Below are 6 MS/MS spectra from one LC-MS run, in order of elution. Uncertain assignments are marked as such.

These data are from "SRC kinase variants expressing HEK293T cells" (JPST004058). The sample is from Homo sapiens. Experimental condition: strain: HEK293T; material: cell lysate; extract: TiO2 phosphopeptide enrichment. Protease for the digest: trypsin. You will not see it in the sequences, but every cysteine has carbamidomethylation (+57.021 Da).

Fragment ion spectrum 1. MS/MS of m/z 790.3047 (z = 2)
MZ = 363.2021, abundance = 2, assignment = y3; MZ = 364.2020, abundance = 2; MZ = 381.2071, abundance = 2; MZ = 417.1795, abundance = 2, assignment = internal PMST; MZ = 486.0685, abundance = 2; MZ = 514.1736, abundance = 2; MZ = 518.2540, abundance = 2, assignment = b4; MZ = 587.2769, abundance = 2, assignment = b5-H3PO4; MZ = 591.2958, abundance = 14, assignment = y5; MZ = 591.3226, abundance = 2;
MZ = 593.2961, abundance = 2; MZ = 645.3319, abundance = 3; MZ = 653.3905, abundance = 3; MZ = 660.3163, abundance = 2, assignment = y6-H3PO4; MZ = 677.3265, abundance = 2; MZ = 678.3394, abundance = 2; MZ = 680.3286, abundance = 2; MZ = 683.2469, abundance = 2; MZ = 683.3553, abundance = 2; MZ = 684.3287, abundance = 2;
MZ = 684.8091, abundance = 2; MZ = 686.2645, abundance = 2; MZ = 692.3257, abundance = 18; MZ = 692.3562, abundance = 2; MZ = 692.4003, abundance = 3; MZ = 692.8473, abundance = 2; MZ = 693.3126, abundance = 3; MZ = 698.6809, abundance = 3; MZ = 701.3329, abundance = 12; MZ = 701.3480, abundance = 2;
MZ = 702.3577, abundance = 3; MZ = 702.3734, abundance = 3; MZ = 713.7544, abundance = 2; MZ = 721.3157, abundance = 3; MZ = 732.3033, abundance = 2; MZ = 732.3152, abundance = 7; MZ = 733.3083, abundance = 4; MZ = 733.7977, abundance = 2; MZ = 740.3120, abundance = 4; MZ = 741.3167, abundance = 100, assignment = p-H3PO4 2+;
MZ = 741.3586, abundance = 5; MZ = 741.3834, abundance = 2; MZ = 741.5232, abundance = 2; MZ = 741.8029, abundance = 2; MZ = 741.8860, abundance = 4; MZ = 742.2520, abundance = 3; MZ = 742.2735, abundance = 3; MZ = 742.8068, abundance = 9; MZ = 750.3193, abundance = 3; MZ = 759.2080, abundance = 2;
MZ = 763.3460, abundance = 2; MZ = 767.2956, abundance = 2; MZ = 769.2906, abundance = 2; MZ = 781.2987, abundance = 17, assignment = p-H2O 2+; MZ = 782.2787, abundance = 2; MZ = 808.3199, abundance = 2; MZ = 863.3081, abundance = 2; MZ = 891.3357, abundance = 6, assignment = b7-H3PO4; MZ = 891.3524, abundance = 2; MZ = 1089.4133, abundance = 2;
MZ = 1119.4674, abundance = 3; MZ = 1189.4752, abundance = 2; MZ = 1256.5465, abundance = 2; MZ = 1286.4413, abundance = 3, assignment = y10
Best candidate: RHSHS[Phospho]HS[Phospho]PMSTR, probability 95%
Precursor error: +2.3 ppm; Bonds covered: 4 of 11; Protein: Transformer-2 protein homolog beta (TRA2B, P62995); Organism: Homo sapiens

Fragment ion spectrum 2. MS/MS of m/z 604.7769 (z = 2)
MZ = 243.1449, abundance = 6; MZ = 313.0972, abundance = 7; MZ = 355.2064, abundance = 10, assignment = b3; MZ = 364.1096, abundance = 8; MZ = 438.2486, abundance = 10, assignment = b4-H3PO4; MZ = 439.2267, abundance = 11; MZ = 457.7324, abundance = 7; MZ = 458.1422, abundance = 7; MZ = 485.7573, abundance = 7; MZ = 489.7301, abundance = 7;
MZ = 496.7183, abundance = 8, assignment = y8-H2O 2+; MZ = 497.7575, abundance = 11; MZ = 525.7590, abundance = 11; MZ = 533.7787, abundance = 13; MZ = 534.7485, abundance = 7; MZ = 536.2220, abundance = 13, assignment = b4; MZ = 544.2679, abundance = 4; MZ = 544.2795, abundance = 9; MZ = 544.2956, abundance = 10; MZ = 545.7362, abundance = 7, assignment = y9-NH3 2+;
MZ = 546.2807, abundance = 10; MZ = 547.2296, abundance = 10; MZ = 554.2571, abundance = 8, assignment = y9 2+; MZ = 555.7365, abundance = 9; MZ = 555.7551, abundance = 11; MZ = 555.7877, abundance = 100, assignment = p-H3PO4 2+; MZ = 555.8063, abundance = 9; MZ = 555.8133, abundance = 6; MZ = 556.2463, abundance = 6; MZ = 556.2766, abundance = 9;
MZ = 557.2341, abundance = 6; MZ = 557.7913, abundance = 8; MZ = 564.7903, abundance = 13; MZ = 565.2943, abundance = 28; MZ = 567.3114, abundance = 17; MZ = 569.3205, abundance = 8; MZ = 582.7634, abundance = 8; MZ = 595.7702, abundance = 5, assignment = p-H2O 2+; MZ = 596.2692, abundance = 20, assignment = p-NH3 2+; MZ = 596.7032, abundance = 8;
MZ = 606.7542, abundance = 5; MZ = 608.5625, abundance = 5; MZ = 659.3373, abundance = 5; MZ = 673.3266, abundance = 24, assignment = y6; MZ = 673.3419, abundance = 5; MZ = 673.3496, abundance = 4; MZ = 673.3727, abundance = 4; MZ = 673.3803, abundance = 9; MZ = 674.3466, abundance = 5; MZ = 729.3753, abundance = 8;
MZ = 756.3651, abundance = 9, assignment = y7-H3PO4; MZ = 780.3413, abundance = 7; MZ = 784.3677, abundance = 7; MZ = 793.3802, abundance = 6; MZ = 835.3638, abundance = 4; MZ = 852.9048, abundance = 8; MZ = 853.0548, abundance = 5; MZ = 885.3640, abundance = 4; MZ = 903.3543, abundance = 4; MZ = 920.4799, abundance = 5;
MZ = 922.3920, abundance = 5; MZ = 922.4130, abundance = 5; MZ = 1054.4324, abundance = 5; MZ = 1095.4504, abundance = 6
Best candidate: TPRT[Phospho]PASQDR, probability 90%
Precursor error: +3.8 ppm; Bonds covered: 3 of 9; Protein: Cell division cycle 5-like protein (CDC5L, Q99459); Organism: Homo sapiens

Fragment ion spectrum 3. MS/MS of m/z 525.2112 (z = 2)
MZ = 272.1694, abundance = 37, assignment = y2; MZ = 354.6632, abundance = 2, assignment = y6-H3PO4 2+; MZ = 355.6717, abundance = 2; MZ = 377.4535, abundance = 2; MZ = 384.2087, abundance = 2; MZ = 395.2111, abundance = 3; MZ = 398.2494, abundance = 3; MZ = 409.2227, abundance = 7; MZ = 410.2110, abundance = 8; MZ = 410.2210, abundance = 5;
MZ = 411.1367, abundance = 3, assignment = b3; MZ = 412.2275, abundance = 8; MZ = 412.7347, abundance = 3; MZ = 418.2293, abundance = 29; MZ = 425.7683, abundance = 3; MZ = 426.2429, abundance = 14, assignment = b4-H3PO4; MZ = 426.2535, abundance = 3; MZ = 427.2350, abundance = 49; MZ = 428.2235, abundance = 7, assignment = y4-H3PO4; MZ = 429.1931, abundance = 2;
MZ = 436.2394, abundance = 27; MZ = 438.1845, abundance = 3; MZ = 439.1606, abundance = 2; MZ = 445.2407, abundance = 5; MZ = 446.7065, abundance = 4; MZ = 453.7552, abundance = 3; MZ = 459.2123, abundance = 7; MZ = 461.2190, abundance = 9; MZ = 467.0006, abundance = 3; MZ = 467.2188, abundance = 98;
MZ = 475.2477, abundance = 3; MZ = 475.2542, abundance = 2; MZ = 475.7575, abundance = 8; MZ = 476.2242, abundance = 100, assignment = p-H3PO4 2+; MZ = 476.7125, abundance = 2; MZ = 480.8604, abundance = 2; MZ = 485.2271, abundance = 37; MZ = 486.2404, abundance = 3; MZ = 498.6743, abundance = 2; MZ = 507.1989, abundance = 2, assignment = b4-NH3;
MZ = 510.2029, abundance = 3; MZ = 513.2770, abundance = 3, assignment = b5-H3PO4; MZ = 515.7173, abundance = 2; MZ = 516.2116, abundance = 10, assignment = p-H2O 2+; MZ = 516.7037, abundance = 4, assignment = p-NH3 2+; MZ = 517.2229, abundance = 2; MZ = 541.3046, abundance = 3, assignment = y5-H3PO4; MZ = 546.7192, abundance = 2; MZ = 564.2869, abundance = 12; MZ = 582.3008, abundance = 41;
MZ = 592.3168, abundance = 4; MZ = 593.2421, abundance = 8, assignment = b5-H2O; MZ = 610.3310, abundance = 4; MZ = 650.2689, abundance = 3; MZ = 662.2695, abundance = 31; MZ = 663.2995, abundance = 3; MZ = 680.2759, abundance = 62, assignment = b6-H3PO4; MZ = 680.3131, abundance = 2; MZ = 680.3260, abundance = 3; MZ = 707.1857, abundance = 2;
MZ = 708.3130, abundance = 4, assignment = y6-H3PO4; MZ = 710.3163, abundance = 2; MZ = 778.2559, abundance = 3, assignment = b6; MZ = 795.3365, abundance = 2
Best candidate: SRS[Phospho]LSS[Phospho]PR, probability 60% / S[Phospho]RSLSS[Phospho]PR, probability 35%
Same sequence; the site is what is uncertain.
Protein: Serine/arginine repetitive matrix protein 2 (SRRM2, Q9UQ35); Organism: Homo sapiens

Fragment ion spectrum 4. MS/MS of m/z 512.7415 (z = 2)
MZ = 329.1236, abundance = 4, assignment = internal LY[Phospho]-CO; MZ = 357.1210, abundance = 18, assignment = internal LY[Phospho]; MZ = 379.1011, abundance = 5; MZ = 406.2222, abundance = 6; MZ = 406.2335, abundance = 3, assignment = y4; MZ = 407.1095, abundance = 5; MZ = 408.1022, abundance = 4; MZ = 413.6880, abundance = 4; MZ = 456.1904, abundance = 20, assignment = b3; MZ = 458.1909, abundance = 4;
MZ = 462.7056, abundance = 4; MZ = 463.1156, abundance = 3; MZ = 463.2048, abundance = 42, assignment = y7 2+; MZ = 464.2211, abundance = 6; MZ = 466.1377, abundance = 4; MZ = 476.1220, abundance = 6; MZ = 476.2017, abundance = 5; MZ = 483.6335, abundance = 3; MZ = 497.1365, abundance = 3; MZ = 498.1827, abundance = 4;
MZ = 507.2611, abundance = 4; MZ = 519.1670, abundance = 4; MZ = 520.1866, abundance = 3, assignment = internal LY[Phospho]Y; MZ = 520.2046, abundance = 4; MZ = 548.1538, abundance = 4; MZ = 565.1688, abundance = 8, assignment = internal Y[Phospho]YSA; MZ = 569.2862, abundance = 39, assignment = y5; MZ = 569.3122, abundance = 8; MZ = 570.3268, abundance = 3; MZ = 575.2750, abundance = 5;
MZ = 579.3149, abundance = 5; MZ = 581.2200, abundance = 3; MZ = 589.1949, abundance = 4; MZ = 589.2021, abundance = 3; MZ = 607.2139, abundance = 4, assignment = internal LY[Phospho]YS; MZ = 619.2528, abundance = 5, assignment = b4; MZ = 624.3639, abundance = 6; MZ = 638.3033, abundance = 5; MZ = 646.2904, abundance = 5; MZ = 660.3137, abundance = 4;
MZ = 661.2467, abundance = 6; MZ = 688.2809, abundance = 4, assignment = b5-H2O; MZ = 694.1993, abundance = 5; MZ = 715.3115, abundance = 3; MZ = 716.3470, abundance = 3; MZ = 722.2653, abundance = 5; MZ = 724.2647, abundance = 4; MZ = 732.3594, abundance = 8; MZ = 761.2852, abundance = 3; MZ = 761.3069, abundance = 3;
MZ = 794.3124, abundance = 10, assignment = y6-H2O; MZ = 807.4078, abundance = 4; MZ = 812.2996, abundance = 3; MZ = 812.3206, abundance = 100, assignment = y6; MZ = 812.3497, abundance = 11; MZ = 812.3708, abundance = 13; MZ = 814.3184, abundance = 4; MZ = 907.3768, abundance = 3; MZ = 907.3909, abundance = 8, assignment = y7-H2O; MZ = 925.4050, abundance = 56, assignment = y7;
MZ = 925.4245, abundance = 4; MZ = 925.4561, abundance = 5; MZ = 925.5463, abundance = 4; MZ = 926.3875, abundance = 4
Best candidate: VLY[Phospho]YSATK, probability 99%
Precursor error: +0.6 ppm; Bonds covered: 4 of 7; Protein: DNA (cytosine-5)-methyltransferase 1 (DNMT1, P26358); Organism: Homo sapiens

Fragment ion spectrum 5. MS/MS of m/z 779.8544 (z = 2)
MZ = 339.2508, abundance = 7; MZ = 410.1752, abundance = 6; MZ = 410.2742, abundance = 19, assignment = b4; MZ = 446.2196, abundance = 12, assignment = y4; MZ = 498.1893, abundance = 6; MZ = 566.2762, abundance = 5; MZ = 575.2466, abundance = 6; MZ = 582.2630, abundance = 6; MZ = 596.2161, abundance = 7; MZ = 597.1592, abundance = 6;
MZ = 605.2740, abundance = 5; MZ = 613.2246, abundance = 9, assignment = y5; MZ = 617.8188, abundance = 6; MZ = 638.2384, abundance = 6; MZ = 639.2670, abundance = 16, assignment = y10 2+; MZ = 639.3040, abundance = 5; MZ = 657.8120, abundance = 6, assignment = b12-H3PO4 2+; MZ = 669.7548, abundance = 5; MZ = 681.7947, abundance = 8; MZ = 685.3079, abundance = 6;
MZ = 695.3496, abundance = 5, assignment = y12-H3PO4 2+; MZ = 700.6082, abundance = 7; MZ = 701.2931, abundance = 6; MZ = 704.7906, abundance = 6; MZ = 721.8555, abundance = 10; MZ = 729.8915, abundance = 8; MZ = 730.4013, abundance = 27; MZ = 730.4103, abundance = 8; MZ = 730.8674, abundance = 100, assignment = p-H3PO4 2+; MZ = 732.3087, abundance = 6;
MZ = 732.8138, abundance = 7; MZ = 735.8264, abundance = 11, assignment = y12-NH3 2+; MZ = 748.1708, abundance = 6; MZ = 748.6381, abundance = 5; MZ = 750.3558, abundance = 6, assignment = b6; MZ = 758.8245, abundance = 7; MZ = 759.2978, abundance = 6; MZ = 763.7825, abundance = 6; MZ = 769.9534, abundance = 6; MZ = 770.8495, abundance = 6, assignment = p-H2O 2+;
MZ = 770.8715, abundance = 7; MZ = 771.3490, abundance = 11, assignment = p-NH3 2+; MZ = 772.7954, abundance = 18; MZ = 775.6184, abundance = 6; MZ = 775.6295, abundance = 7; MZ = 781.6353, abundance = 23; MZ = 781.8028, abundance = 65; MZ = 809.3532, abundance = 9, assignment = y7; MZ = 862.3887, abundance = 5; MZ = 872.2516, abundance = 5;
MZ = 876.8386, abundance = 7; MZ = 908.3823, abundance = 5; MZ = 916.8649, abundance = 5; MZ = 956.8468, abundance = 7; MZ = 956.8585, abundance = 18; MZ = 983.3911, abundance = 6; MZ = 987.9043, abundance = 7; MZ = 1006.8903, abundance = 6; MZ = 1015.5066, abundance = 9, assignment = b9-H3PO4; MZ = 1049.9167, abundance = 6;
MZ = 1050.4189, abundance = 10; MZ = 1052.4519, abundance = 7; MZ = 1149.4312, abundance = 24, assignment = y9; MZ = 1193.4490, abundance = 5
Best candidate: APLKPY[Phospho]PVS[Phospho]PSDK, probability 95%
Precursor error: +3.9 ppm; Bonds covered: 5 of 12; Protein: Isoleucine--tRNA ligase, cytoplasmic (IARS1, P41252); Organism: Homo sapiens

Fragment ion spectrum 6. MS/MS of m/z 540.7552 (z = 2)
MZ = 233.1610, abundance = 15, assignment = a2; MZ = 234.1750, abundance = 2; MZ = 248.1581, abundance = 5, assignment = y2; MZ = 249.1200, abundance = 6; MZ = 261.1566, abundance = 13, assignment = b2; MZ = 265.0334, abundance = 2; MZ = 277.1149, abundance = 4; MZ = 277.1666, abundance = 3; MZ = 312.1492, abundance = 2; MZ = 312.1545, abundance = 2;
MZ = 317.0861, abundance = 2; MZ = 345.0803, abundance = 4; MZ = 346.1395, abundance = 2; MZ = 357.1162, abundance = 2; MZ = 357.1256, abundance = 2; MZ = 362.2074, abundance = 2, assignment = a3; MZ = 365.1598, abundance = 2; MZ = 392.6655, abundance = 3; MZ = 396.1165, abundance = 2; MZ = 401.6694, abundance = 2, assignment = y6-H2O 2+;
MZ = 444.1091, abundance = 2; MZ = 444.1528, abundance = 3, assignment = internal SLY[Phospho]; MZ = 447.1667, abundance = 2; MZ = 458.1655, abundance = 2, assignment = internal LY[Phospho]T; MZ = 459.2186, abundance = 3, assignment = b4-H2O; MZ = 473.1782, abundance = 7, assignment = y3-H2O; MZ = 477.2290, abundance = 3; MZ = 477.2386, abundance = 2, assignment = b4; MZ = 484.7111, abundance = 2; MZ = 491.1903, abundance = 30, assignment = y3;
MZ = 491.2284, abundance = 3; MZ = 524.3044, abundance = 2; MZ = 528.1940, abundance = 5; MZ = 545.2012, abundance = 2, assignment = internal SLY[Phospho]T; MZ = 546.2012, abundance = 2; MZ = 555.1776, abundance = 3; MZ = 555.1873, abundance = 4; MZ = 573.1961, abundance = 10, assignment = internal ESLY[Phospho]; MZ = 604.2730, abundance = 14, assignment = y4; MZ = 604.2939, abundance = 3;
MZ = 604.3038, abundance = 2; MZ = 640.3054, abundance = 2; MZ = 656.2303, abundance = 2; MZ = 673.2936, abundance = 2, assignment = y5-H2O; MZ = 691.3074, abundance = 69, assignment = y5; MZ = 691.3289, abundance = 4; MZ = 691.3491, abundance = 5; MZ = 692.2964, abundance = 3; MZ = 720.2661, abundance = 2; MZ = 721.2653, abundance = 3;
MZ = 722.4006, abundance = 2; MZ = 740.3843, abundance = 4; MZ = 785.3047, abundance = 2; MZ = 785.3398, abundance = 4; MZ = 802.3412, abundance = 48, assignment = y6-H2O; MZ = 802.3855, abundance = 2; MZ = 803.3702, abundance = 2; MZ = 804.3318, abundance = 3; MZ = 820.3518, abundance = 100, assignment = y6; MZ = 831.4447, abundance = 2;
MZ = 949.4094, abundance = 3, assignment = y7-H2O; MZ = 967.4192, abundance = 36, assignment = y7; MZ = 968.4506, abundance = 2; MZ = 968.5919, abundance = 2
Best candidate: LFESLY[Phospho]TK, probability 99%
Precursor error: +1.7 ppm; Bonds covered: 6 of 7; Protein: RNA-binding protein 27 (RBM27, Q9P2N5); Organism: Homo sapiens